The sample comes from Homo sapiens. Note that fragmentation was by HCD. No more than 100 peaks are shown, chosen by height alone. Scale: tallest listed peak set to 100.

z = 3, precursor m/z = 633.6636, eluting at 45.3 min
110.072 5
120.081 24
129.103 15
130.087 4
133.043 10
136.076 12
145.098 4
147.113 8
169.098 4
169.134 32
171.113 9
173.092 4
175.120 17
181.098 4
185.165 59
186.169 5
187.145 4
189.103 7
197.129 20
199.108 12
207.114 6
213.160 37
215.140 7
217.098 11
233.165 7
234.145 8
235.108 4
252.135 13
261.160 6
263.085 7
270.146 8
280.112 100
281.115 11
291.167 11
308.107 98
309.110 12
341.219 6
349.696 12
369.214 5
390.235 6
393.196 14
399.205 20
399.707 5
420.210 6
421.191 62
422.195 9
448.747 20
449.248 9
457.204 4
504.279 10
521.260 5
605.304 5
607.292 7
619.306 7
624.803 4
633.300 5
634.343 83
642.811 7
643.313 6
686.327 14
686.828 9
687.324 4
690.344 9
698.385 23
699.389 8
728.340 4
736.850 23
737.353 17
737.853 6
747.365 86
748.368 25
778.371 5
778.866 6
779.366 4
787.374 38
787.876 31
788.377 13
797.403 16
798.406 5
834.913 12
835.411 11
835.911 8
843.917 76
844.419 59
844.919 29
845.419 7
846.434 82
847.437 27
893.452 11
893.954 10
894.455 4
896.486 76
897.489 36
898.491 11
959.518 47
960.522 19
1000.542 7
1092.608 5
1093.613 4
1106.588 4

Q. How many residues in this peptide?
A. 17 residues.

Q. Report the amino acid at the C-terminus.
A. R, arginine.

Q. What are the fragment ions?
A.
ion	m/z
imm. H	110.07
y1	175.12
a2	185.17
a2 13C	186.17
b2	213.16
y6++	399.21
y6++ 13C	399.71
y10++	607.29
y11++	642.81
y11++ 13C	643.31
y12++	686.33
y12++ 13C	686.83
y12++ 13C2	687.32
y13-NH3++	728.34
y13++	736.85
y13++ 13C	737.35
y13++ 13C2	737.85
y14-H2O++	778.37
y14-NH3++	778.87
y14-NH3++ 13C	779.37
y14++	787.37
y14++ 13C	787.88
y14++ 13C2	788.38
y6	797.40
y6 13C	798.41
y15-H2O++	834.91
y15-H2O++ 13C	835.41
y15-H2O++ 13C2	835.91
y15++	843.92
y15++ 13C	844.42
y15++ 13C2	844.92
y15++ 13C3	845.42
y16++	893.45
y16++ 13C	893.95
y16++ 13C2	894.46

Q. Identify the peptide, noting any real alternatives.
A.
1. IVLTTSAGIMDHEEARR | almost certain, 99%
Probably mixed in: C(cam)FIVGADNVGSK, charge 2, m/z 633.81; its peaks: y1 147.11, y2 234.15, y3 291.17, b2 308.11, y4 390.24, b3 421.19, y5 504.28, y6 619.31, y7 690.34, y8 747.37, y9 846.43, y10 959.52, y11 1106.59